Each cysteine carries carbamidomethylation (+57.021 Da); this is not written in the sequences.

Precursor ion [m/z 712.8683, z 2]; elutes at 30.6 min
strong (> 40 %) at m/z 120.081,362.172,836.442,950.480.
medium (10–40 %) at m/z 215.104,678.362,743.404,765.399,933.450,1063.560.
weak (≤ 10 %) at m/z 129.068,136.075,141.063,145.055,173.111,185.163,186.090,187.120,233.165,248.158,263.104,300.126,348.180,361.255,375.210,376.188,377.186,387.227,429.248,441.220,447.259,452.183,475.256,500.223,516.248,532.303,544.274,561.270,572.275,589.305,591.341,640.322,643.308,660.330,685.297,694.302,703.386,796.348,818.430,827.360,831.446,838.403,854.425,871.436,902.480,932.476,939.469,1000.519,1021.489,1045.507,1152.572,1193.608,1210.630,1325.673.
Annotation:
248.158 → y(2) +TK
591.341 → y(5) +ETI
678.362 → y(6) +S
765.399 → y(7) +S
836.442 → y(8) +A
950.480 → y(9) +N
1063.560 → y(10) +L
1210.630 → y(11) +F
1325.673 → y(12) +D
215.104 → b(2) +VD
362.172 → b(3) +F
475.256 → b(4) +L
589.305 → b(5) +N
660.330 → b(6) +A
818.430 → y(8)-H2O
932.476 → y(9)-H2O
933.450 → y(9)-NH3
1193.608 → y(11)-NH3
572.275 → b(5)-NH3
643.308 → b(6)-NH3
447.259 → a(4)
186.090 → int. NA
263.104 → int. DF
376.188 → int. DFL
120.081 → Imm-F
Interpretation: VDFLNASSETITK - firm
Modifications: none
Share of listed intensity explained: 71%
Bonds covered: 9 of 12
Measured neutral mass: 1423.722 Da
Residues the ladder does not order: E9-I11, T12-K13

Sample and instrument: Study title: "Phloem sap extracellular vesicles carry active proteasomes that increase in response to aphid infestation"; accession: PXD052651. The specimen is from Cucumis melo var. momordica. Recorded for this sample: material: phloem sap extracellular vesicles. Enzyme used for proteolysis: trypsin. These spectra were measured on TripleTOF 5600.